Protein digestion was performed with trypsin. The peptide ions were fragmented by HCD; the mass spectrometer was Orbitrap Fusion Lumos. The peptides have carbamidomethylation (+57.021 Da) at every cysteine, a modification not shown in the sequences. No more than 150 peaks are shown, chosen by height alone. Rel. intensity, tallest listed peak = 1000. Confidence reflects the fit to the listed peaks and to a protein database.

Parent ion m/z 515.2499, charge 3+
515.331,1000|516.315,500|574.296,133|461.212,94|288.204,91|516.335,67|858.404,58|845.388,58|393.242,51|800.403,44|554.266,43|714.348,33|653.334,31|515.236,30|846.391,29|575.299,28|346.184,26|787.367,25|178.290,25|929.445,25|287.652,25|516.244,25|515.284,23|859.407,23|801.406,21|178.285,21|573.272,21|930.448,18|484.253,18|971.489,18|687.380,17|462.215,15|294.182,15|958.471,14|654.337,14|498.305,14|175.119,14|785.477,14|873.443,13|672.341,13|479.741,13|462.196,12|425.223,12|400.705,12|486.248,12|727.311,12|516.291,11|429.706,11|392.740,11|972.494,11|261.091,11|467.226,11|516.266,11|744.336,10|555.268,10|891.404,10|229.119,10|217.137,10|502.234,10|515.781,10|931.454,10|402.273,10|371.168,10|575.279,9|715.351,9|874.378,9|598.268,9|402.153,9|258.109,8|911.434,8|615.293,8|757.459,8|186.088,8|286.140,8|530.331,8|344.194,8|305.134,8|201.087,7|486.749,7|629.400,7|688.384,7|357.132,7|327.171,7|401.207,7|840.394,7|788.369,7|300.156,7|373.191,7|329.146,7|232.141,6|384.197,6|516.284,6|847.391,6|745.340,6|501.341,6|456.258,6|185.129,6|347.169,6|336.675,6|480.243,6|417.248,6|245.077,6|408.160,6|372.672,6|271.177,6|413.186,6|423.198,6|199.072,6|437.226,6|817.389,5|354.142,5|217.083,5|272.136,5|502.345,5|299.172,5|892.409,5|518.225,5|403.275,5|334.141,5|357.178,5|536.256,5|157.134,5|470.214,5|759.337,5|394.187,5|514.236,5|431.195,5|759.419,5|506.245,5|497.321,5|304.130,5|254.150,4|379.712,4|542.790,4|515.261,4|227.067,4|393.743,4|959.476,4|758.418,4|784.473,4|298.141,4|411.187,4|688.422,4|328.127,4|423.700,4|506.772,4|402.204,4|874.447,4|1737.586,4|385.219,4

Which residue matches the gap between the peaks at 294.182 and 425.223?
Gap of 131.041 observed, consistent with residue mass 131.040 for methionine (M).

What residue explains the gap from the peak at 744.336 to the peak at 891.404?
Measured gap 147.068 versus residue mass 147.068: a match to phenylalanine (F).

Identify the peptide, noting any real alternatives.
ANQGIMEFVEMFK
Estimated probability: 99%
Other candidates: none

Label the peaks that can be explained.
294.182 = y2, 425.223 = y3, 554.266 = y4, 653.334 = y5, 327.171 = y5^2, 800.403 = y6, 400.705 = y6^2, 929.445 = y7, 186.088 = b2, 371.168 = b4, 484.253 = b5, 615.293 = b6, 744.336 = b7, 891.404 = b8, 536.256 = y4-H2O, 911.434 = y7-H2O, 354.142 = b4-NH3, 467.226 = b5-NH3, 598.268 = b6-NH3, 727.311 = b7-NH3, 874.378 = b8-NH3, 456.258 = a5, 299.172 = int. QGI, 408.160 = int. MEF, 431.195 = int. GIME, 401.207 = y6^2+i, 555.268 = y4+i, 654.337 = y5+i, 745.340 = b7+i, 801.406 = y6+i, 892.409 = b8+i, 930.448 = y7+i, 931.454 = y7+2i
Another precursor seems to contribute: MLQEAVDALLDNGR, 3+, precursor 515.60. Ions: 175.119 = y1, 232.141 = y2, 346.184 = y3, 373.191 = b3, 461.212 = y4, 502.234 = b4, 573.272 = b5, 574.296 = y5, 672.341 = b6, 687.380 = y6, 758.418 = y7, 787.367 = b7, 858.404 = b8, 873.443 = y8, 971.489 = b9